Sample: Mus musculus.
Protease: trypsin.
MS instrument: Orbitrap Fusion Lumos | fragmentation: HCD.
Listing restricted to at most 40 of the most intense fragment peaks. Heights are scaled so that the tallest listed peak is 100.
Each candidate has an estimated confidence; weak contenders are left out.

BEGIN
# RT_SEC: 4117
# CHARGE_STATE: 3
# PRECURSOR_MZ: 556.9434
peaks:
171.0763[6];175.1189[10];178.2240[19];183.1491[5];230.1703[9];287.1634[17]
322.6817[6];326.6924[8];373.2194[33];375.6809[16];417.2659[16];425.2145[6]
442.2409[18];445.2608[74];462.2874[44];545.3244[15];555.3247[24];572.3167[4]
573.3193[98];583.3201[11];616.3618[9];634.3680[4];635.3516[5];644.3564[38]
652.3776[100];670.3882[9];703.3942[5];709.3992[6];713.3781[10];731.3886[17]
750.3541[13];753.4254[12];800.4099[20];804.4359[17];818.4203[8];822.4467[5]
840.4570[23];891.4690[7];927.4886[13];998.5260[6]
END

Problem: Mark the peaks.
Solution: 652.3776 [y6-H3PO4], 573.3193 [b4], 445.2608 [b3], 644.3564 [b5], 373.2194 [y3], 555.3247 [y5-H3PO4], 840.4570 [y8-H3PO4], 800.4099 [b7-H2O], 442.2409 [y4-H3PO4], 731.3886 [b6], 417.2659 [a3], 375.6809 [y6²⁺], 545.3244 [a4], 927.4886 [y9-H3PO4], 750.3541 [y6], 753.4254 [y7-H3PO4], 713.3781 [b6-H2O], 175.1189 [y1], 616.3618 [a5], 230.1703 [cleaved tag], 326.6924 [y6-H3PO4²⁺], 818.4203 [b7], 703.3942 [a6]

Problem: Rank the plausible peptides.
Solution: [TMT6plex]-SGAQASSTPLS[Phospho]PTR
Estimated confidence: firm, 98%

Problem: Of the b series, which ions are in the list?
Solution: b3, b4, b5, b6 and b7.

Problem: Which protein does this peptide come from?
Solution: Prelamin-A/C (Lmna, P48678), residues 12 to 25.